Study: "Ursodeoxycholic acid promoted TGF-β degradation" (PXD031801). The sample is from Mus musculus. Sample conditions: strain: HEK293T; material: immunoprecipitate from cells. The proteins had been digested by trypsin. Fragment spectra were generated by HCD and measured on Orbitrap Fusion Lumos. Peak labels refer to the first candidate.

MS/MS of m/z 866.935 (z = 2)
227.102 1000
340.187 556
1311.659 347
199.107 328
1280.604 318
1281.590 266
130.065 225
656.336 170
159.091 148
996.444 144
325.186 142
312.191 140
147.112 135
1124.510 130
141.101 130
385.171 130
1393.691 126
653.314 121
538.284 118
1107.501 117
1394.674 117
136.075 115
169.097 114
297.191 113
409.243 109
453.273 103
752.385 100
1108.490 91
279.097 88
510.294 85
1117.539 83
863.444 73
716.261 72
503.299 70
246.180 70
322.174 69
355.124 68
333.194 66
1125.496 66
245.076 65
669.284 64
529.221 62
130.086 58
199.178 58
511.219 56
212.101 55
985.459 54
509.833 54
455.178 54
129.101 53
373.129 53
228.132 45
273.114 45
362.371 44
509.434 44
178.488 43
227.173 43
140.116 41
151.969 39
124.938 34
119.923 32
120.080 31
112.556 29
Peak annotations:
ion	m/z
y1	147.11
y2	246.18
y3	409.24
y4	538.28
y5	653.31
y6	752.39
y8	996.44
y9	1124.51
y11	1280.60
y12	1393.69
b2	227.10
b3	340.19
b4	453.27
b5	510.29
y1-H2O	129.10
y1-NH3	130.09
y9-NH3	1107.50
b3-H2O	322.17
a2	199.11
a3	312.19
int. LL-CO	199.18
int. LL	227.17
int. ED	245.08
imm Y	136.08
Hits:
#1 [Delta:H(2)C(2)]-EALLGVQEDVDEYVK: 90%
Mods: an acetaldehyde adduct on the N-terminus; Share of listed intensity explained: 55%; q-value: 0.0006; Protein: Reticulocalbin-2 (Rcn2, Q8BP92); Neutral mass: 1731.855 Da; Order not fixed by the main ion series: E1-A2, E8-D9